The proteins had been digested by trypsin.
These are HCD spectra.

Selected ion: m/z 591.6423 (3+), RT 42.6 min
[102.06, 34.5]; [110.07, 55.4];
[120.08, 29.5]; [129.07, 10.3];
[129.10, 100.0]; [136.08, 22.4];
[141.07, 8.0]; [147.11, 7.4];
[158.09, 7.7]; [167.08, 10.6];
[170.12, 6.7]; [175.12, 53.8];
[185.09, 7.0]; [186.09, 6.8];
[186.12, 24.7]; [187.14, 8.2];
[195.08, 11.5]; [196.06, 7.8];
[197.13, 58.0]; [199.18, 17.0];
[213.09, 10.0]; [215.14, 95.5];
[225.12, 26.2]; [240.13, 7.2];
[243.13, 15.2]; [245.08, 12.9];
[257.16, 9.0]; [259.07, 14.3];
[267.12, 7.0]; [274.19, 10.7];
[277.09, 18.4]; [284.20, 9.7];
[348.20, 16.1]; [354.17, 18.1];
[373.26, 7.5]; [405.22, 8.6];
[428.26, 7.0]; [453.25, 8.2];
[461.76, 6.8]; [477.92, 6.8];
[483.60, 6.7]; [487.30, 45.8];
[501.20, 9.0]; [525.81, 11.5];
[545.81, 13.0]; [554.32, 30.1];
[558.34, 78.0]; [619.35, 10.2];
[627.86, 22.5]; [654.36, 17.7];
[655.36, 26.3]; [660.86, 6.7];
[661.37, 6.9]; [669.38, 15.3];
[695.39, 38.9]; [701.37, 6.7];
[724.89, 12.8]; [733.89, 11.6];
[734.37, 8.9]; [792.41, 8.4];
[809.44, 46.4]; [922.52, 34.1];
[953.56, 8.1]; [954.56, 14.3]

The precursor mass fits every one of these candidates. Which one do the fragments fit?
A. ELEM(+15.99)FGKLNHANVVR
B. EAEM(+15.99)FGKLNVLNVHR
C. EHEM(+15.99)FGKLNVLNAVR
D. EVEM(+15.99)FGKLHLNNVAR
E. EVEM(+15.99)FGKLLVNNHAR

ELEM(+15.99)FGKLNHANVVR, candidate A. Matched b and y ions per candidate: 16 for A, 1 for B, 2 for C, 1 for D and 1 for E.

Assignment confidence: very strong, 99%
Labelled peaks: 102.06 is a1+, 110.07 is imm. H, 120.08 is imm. F, 158.09 is y1-NH3+, 175.12 is y1+, 186.09 is int AN, 186.12 is int GK, 215.14 is a2+, 225.12 is b2-H2O+, 243.13 is b2+, 257.16 is y2-NH3+, 259.07 is int EM(+15.99)-H2O, 274.19 is y2+, 277.09 is int EM(+15.99), 348.20 is y6++, 354.17 is b3-H2O+, 373.26 is y3+, 405.22 is y7++, 453.25 is y8-NH3++, 461.76 is y8++, 487.30 is y4+, 501.20 is b4-H2O+, 525.81 is y9++, 545.81 is y10-NH3++, 554.32 is y10++, 558.34 is y5+, 619.35 is y11-NH3++, 627.86 is y11++, 695.39 is y6+, 701.37 is y12++, 792.41 is y7-NH3+, 809.44 is y7+, 922.52 is y8+